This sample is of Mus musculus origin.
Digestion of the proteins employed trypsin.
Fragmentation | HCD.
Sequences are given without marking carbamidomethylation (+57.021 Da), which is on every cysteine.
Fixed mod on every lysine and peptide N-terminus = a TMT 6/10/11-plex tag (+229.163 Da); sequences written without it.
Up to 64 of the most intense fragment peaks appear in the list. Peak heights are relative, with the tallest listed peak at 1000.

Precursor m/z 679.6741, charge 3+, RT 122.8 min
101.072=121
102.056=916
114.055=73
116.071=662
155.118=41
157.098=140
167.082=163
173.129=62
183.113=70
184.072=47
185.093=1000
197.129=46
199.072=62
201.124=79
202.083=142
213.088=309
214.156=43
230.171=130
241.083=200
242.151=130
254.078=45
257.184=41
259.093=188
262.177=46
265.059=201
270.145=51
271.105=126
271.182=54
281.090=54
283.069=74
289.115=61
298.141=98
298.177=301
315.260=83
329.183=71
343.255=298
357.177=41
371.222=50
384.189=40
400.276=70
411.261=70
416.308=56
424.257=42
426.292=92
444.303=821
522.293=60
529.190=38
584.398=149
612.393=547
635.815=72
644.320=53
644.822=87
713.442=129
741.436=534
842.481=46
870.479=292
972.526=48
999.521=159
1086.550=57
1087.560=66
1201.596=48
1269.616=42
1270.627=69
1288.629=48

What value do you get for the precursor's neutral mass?
(m/z − 1.00728) × 3 = 2036.000 Da.

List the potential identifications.
1. LTPAEEESNSLQLLS[Phospho]P (99%)

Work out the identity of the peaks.
  116.071 y1 +P
  283.069 y2 +S[Phospho]
  343.255 b1 +L
  444.303 b2 +T
  612.393 b4 +PA
  741.436 b5 +E
  870.479 b6 +E
  999.521 b7 +E
  1086.550 b8 +S
  185.093 y2-H3PO4
  265.059 y2-H2O
  298.177 y3-H3PO4
  411.261 y4-H3PO4
  426.292 b2-H2O
  1269.616 b10-H2O
  315.260 a1
  416.308 a2
  584.398 a4
  713.442 a5
  842.481 a6
  173.129 int(SL-CO)
  183.113 int(SL-H2O)
  184.072 int(SN-H2O)
  201.124 int(SL)
  202.083 int(SN)
  214.156 int(LQ-CO)
  241.083 int(EE-H2O)
  242.151 int(LQ)
  259.093 int(EE)
  270.145 int(TPA)
  271.105 int(SNS-H2O)
  281.090 int(LS[Phospho])
  289.115 int(SNS)
  298.141 int(PAE)
  329.183 int(SLQ)
  101.072 imm Q
  102.056 imm E
  230.171 tag ion
  1087.560 b8 13C

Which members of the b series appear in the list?
b1, b2, b4, b5, b6, b7 and b8.

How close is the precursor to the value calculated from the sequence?
Taking 679.6712 as the calculated m/z, the error equals +4.3 ppm.

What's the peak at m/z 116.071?
The peak at m/z 116.071 is the ion y1, which here means the last residue (P), charge 1+.

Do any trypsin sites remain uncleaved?
None.